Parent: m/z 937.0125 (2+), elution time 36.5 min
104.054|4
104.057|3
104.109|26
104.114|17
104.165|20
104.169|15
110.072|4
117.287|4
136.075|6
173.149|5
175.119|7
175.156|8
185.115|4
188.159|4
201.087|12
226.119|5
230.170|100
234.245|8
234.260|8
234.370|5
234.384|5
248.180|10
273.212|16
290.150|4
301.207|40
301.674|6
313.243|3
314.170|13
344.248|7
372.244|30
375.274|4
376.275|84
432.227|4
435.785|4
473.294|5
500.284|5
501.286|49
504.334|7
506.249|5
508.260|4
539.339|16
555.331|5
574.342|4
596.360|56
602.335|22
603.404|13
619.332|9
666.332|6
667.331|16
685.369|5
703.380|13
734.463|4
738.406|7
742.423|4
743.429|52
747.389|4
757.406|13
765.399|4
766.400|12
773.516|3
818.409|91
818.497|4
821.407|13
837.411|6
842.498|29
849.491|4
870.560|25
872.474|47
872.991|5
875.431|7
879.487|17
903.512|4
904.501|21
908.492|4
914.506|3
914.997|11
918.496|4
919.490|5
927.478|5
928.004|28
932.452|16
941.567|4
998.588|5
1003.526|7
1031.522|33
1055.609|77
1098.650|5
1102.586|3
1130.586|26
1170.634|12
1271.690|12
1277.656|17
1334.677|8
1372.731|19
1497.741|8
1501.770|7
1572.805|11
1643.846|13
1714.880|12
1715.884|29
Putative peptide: (tmt)-AAETTDGGVVFGYK(tmt), probability 99%
Mods: a TMT 6/10/11-plex tag on the N-terminus and a TMT 6/10/11-plex tag on K14
Elemental formula: C79[13C]8H135N17[15N]2O26
Error: +3.7 ppm
Explained intensity: 63%
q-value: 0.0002
Organism: Oceanidesulfovibrio marinus
Precursor neutral mass: 1872.010 Da
Peak labels: 230.170 cleaved tag, 818.409 b6, 376.275 y1, 1055.609 y8, 596.360 y3, 743.429 y4, 501.286 b3, 301.207 b1, 1031.522 b9, 372.244 b2, 842.498 y5, 928.004 prec-H2O(2+), 1130.586 b10, 602.335 b4, 1372.731 y11, 1277.656 b11, 932.452 b8, 539.339 y2, 273.212 a1, 703.380 b5, 1170.634 y9, 1271.690 y10, 201.087 int(AE), 1572.805 y13, 1334.677 b12, 1497.741 b13, 344.248 a2, 1501.770 y12, 1003.526 a9, 875.431 b7, 136.075 imm Y, 685.369 b5-H2O, 998.588 y7, 473.294 a3, 941.567 y6, 574.342 a4, 1102.586 a10

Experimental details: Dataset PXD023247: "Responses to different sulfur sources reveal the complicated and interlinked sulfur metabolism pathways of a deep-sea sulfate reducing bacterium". Source species: Oceanidesulfovibrio marinus. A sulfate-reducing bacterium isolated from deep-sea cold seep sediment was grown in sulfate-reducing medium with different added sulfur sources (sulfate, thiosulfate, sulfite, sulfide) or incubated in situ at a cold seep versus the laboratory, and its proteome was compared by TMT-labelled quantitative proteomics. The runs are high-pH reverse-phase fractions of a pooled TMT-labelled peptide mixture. The sample: run type: fraction series; strain: CS1; material: cells. The protease here was trypsin. The spectra come from Q Exactive Plus, and fragmentation was by HCD.